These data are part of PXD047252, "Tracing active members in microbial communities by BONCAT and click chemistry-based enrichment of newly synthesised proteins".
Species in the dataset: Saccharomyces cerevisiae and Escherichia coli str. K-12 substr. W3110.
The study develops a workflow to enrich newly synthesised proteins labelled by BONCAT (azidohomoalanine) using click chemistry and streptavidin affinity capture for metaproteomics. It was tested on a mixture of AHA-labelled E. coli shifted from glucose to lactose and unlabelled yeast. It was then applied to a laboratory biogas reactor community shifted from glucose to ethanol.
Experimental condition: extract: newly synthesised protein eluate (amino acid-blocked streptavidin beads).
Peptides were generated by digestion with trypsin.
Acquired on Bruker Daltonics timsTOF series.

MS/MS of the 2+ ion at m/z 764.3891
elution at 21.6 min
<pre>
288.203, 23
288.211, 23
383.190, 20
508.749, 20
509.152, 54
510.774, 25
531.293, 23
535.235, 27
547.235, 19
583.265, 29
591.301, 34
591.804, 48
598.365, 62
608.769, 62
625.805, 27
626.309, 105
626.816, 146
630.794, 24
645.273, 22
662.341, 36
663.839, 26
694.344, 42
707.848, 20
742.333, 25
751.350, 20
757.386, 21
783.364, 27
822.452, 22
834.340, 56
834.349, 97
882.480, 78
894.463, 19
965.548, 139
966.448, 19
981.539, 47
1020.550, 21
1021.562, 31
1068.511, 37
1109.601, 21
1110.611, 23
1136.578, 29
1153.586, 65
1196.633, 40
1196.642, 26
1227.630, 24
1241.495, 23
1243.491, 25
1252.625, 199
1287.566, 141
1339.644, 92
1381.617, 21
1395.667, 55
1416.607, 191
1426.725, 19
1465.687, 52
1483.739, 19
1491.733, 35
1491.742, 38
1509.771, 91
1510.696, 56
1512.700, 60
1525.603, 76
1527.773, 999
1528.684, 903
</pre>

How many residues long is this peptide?
14 amino acid residues.

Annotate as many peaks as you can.
882.480 is y8, 981.539 is y9, 1109.601 is y10, 1196.642 is y11, 1426.725 is y13, 547.235 is b5, 783.364 is b7, 1068.511 is b9, 591.301 is b10(2+), 1252.625 is b11, 626.816 is b11(2+), 1339.644 is b12, 1527.773 is precursor, 591.804 is b10(2+) iso1, 1110.611 is y10 iso1

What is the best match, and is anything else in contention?
TTESQVHRELASGL - 99%